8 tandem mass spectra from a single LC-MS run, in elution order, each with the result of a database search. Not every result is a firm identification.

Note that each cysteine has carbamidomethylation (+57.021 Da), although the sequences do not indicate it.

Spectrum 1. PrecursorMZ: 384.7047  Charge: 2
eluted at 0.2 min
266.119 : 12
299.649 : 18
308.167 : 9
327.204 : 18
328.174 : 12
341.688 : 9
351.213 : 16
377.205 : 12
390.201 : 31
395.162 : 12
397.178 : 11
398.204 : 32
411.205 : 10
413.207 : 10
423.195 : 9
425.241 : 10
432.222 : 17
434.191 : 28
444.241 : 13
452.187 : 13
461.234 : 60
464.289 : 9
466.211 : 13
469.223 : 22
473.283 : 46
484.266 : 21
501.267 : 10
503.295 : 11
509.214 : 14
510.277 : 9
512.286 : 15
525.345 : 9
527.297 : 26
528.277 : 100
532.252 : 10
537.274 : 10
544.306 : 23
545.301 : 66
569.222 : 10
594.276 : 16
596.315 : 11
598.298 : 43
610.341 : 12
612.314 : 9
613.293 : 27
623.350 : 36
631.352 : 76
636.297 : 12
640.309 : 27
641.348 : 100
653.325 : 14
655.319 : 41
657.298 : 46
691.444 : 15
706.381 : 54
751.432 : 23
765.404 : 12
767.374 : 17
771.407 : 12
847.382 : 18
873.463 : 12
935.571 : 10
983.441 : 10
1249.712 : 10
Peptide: LGHAGEGK (probable)
Elemental formula: C32H53N11O11 | Bond coverage: 4 of 7 | Neutral mass: 767.395 Da
Peaks accounted for: y6++ (299.65) | b3 (308.17) | y4 (390.20) | y5 (461.23) | y6 (598.30) | y7 (655.32)

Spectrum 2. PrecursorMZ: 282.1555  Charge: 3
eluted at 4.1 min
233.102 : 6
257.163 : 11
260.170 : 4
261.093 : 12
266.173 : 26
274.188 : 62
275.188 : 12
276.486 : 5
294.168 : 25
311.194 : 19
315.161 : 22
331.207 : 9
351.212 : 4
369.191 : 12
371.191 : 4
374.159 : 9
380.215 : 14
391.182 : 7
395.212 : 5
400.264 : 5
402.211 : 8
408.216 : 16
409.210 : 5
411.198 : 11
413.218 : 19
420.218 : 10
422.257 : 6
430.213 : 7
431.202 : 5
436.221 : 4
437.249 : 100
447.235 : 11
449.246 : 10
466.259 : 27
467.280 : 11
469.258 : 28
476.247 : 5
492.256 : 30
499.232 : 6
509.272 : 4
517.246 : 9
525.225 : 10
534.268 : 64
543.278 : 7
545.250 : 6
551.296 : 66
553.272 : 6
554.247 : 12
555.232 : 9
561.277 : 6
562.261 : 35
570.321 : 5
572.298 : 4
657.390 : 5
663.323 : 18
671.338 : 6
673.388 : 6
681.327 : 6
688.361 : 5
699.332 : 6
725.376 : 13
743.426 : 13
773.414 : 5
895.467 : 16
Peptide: RHGYGVR (probable)
Elemental formula: C36H57N15O9 | Bond coverage: 4 of 6 | Neutral mass: 843.445 Da
Peaks accounted for: y2-NH3 (257.16) | a2 (266.17) | y2 (274.19) | b2 (294.17) | y3 (331.21) | y5-NH3 (534.27) | y5 (551.30) | b5-H2O (553.27) | b5-NH3 (554.25) | y6 (688.36)

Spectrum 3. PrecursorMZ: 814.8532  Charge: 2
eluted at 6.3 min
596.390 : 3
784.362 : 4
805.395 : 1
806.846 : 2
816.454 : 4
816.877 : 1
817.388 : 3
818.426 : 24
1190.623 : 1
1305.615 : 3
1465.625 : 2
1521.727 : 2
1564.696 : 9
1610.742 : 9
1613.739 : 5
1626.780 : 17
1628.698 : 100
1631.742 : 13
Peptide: YCNCNSSM[Oxidation]PRPVK (probable)
Elemental formula: C65H105N21O22S3 | Bond coverage: 3 of 12 | Neutral mass: 1627.692 Da
Peaks accounted for: y5 (596.39) | y11 (1305.62) | y12 (1465.63) | p (1628.70)

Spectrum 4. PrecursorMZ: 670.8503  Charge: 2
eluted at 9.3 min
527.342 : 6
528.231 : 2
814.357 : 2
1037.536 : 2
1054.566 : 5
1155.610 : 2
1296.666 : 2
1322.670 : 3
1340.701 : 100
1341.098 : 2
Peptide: ANTPSVEDPVRR (probable)
Elemental formula: C55H93N19O20 | Bond coverage: 3 of 11 | Neutral mass: 1339.686 Da
Peaks accounted for: y4 (527.34) | b8 (814.36) | y9-NH3 (1037.54) | y9 (1054.57) | y10 (1155.61)

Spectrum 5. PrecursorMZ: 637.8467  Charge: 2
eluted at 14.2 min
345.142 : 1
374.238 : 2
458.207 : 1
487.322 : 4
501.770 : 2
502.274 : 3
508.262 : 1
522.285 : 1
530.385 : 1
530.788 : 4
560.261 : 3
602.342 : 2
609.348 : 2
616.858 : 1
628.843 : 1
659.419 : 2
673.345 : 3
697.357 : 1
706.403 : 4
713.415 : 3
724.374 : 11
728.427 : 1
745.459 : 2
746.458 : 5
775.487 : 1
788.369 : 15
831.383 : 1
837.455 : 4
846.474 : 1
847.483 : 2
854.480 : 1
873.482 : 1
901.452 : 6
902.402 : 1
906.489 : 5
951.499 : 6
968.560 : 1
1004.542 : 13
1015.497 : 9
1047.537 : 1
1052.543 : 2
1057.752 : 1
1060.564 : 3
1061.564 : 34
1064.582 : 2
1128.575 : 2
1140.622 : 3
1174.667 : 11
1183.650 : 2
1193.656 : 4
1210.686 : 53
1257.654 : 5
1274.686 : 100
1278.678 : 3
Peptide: ARM[Oxidation]NALDLNLK (probable)
Elemental formula: C53H95N17O17S | Bond coverage: 7 of 10 | Neutral mass: 1273.679 Da
Peaks accounted for: y3 (374.24) | y4 (487.32) | b9++ (508.26) | b5 (560.26) | y5 (602.34) | b6-CH4SO (609.35) | p-H2O++ (628.84) | b6 (673.35) | b7-CH4SO (724.37) | b7 (788.37) | b8-CH4SO (837.46) | b8 (901.45) | b9-CH4SO (951.50) | b9 (1015.50) | y9 (1047.54) | b10-CH4SO (1064.58) | b10 (1128.58) | p (1274.69)

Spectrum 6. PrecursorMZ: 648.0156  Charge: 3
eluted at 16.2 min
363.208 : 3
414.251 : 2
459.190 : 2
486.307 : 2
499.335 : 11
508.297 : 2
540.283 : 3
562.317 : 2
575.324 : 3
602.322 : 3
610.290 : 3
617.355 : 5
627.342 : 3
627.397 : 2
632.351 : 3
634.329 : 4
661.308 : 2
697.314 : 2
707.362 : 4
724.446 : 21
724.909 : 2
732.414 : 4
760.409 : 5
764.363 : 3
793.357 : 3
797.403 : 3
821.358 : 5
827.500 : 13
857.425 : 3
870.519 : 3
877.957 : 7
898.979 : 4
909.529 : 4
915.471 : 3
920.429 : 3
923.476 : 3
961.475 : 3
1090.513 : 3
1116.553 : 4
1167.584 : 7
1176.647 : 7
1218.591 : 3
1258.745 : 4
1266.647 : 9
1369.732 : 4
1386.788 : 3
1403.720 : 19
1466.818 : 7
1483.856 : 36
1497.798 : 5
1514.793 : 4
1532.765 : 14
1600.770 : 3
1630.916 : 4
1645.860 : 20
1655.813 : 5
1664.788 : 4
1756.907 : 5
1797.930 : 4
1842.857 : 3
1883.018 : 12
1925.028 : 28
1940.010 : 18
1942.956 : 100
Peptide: [Gln->pyro-Glu]-QEAFPQHVLGQPQPVRK (secure)
Elemental formula: C88H136N26O24 | Bond coverage: 10 of 16 | Neutral mass: 1941.025 Da
Peaks accounted for: b4 (459.19) | y4 (499.34) | y5 (627.40) | int PQHVLG (632.35) | y6 (724.45) | b7 (821.36) | y8 (909.53) | b8 (920.43) | b11 (1218.59) | y11 (1258.75) | y12 (1386.79) | y13-NH3 (1466.82) | y13 (1483.86) | y14 (1630.92)

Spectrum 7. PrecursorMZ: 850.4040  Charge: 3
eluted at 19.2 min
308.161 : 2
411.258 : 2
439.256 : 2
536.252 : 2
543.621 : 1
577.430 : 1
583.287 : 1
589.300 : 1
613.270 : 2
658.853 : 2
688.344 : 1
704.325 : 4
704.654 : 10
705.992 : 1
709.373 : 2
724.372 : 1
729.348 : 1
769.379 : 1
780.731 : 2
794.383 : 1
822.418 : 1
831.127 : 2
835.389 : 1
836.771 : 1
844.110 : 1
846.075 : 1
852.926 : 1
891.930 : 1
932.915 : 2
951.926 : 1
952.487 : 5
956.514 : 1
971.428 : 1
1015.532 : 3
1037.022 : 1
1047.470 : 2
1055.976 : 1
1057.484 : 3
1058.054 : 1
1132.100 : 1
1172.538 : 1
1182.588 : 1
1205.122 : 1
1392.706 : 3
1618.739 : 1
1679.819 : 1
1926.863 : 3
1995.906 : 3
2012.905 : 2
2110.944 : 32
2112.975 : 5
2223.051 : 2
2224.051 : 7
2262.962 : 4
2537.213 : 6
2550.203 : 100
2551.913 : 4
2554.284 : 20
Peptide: [Gln->pyro-Glu]-QTILPSCSYEDKEKPNCLDLR (probable)
Elemental formula: C108H173N29O38S2 | Bond coverage: 4 of 20 | Neutral mass: 2548.190 Da
Peaks accounted for: b3-H2O (308.16) | a4 (411.26) | b4 (439.26) | y8 (1015.53) | y17-NH3++ (1047.47) | y17++ (1055.98) | y15 (1926.86) | y17 (2110.94) | y18 (2224.05)

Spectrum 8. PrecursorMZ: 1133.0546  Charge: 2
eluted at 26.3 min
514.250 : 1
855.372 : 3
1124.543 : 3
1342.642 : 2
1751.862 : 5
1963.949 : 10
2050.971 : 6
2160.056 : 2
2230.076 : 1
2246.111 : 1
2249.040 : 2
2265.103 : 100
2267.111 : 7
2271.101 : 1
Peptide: LTSPDPEDPLSSYINANYIR (uncertain)
Neutral mass: 2264.095 Da
Peaks accounted for: b5 (514.25) | b8 (855.37) | p-NH3++ (1124.54) | y15 (1751.86) | y17 (1963.95) | y18 (2050.97) | p (2265.10)

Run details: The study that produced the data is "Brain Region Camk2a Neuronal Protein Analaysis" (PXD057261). Sample: Mus musculus. Proteins were proteolysed with trypsin. MS/MS acquired on timsTOF Pro.